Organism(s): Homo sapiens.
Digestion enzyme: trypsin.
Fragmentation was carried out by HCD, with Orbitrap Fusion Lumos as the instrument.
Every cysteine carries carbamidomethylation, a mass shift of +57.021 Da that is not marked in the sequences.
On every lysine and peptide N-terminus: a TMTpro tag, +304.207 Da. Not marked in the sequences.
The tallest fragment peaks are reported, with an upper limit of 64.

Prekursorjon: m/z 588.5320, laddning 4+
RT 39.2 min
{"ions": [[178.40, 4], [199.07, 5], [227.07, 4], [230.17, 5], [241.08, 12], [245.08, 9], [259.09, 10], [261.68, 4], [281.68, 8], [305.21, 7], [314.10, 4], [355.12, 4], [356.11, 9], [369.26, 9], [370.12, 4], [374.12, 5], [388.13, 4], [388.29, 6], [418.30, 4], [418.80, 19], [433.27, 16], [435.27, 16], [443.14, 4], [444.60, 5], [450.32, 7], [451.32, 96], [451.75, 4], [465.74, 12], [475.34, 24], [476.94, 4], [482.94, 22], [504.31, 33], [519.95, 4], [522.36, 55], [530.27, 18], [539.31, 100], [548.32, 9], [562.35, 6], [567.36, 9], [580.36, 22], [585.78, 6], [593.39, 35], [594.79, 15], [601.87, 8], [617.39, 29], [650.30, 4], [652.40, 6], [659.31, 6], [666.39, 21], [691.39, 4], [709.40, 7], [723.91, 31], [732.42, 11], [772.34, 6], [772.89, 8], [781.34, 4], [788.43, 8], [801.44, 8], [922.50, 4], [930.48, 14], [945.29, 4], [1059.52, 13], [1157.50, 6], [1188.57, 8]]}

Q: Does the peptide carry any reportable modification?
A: Yes, it has phosphorylation on S5.

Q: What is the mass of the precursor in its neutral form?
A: 2350.099 Da = 4 × (m/z − 1.00728).

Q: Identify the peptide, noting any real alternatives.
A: QALDS(ph)EEEEEDVAAK, probability 99%

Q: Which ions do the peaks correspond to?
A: y1 at 451.32; y2 at 522.36; y2 2+ at 261.68; y3 at 593.39; b1 at 433.27; b2 at 504.31; b3 at 617.39; b4 at 732.42; b7 at 1157.50; b5-H3PO4 at 801.44; b6-H3PO4 at 930.48; b7-H3PO4 at 1059.52; b8-H3PO4 at 1188.57; internal-EED-H2O at 356.11; internal-EEE-H2O at 370.12; internal-EED at 374.12; internal-EEE at 388.13; intact tag at 305.21

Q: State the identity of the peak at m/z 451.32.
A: The ion y1 accounts for m/z 451.32: the last residue (K), charge 1+.

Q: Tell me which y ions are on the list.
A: y1, y2 and y3.

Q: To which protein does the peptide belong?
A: Reticulophagy regulator 2 (RETREG2, Q8NC44), residues 381 to 395.

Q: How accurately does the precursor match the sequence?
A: That is an error of -3.6 ppm, since the calculated m/z is 588.5341.